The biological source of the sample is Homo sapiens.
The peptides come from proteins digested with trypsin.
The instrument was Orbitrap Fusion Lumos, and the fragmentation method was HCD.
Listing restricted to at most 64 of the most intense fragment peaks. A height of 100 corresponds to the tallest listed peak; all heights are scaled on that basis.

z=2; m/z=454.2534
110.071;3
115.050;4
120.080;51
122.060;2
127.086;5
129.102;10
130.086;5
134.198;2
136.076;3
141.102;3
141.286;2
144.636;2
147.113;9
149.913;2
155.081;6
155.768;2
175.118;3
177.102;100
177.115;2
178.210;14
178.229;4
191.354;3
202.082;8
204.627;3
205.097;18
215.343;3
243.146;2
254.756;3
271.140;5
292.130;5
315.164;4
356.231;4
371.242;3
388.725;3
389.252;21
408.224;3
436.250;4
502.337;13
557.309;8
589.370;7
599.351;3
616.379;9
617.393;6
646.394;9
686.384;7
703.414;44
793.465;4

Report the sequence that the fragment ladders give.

In neutral form, the 2+ precursor at m/z 454.2534 has a mass of 906.492 Da.

y ladder, read from the C-terminal end, beginning with water plus a proton (19.018):
y1 147.113: +128.095 = K
y? 389.252: +242.139 = a gap that fits E + L/I, or K + N (order open)
y? 502.337: +113.085 = L/I
y? 616.379: +114.042 = N
y? 703.414: +87.035 = S
From the final y ion to the full peptide (MH+): 204.09 = a gap that fits F + G (order open)

b ladder as read from the N-terminus, with a proton (1.007) as the base:
b2 205.097: +204.090 = a gap that fits F + G (order open)
b3 292.130: +87.033 = S

Putting the steps together: [gap 204.090]SNL[gap 242.139]K. This is not a full sequence. Each L may be isoleucine.

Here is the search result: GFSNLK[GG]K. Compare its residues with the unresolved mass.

GF accounts for the 204.090 gap (calc. 204.090).
K[GG] accounts for the 242.139 gap (calc. 242.138).
Its calculated mass is 906.492 Da, and the precursor gives 906.492.

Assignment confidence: very high
Assigned peaks: F immonium (120.080) | y1-H2O (129.102) | y1-NH3 (130.086) | y1 (147.113) | a2 (177.102) | internal SN (202.082) | b2 (205.097) | b3 (292.130) | internal SNL (315.164) | internal LK[GG] (356.231) | y2-H2O (371.242) | y2 (389.252) | y3 (502.337) | internal SNLK[GG] (557.309) | y4-NH3 (599.351) | y4 (616.379) | y5-NH3 (686.384) | y5 (703.414)